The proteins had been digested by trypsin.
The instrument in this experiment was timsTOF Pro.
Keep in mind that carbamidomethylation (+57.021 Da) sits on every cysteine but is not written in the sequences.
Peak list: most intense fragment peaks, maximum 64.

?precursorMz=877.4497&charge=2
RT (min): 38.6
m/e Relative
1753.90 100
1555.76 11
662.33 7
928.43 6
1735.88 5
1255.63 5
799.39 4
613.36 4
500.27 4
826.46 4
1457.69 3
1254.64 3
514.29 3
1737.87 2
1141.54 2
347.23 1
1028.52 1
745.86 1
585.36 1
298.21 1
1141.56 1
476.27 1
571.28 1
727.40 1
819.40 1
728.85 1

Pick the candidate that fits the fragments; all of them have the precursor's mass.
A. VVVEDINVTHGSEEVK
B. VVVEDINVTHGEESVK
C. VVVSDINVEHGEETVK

The answer is VVVSDINVEHGEETVK, option C. The b and y ion matches total 3 for A, 3 for B and 15 for C.

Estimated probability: 0.99
Annotation: 298.21: b3, 347.23: y3, 476.27: y4, 500.27: b5, 571.28: y10^2, 585.36: a6, 613.36: b6, 662.33: y6, 727.40: b7, 728.85: y13^2, 745.86: b14-H2O^2, 799.39: y7, 819.40: y15-NH3^2, 826.46: b8, 928.43: y8, 1141.54: y10, 1254.64: y11, 1555.76: y14, 1753.90: prec